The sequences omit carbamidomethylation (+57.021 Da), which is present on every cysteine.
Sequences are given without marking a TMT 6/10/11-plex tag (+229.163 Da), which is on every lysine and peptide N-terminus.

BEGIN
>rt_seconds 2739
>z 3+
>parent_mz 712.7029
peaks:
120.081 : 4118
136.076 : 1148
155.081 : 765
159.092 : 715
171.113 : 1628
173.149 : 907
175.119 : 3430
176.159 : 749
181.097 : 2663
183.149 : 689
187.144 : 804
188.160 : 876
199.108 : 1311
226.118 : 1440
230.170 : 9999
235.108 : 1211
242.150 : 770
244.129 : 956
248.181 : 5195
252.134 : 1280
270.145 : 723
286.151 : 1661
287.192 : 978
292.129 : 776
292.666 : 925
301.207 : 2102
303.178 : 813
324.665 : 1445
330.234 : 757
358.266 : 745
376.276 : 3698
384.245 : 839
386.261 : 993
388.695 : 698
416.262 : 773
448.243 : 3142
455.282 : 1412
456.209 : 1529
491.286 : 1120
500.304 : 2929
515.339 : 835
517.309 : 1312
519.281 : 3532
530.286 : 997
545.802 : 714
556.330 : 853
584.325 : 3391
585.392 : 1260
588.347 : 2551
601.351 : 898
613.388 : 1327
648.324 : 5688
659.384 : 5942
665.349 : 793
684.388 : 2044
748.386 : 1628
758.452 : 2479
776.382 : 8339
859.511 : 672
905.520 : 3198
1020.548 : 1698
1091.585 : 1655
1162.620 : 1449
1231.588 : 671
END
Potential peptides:
1. AM[Oxidation]AEQPTAADFVAATLQR | confident, 99%
Molecular formula: C89[13C]4H151N24[15N]O30S; Calculated mass: 2135.0884 Da; Precursor mass error: -0.7 ppm; Share of listed intensity explained: 70%; Backbone bonds with an ion: 16 of 17; Residues the ladder does not order: P6-T7
Fragment assignments:
Imm-F	120.08
internal-VA	171.11
y1	175.12
internal-PT-H2O	181.10
internal-PT	199.11
internal-QP	226.12
cleaved tag	230.17
internal-LQ	242.15
internal-TAA	244.13
internal-PTA-H2O	252.13
internal-PTA	270.15
y2-NH3	286.15
b1	301.21
y2	303.18
b2-CH4SO	384.25
y3	416.26
b2	448.24
b3-CH4SO	455.28
internal-EQPT	456.21
a3	491.29
y4	517.31
b3	519.28
b4-CH4SO	584.33
y5	588.35
b4	648.32
y6	659.38
a5	748.39
y7	758.45
b5	776.38
y8	905.52
y9	1020.55
y10	1091.59
y11	1162.62
b10	1231.59

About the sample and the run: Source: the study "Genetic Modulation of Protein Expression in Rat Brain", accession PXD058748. The sample was prepared from Rattus norvegicus. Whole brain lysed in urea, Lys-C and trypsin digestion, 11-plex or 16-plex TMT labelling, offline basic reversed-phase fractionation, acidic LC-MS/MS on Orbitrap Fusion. Sample details: material: whole brain. Enzyme: trypsin. Instrument used: Orbitrap Fusion. Fragmentation used: HCD.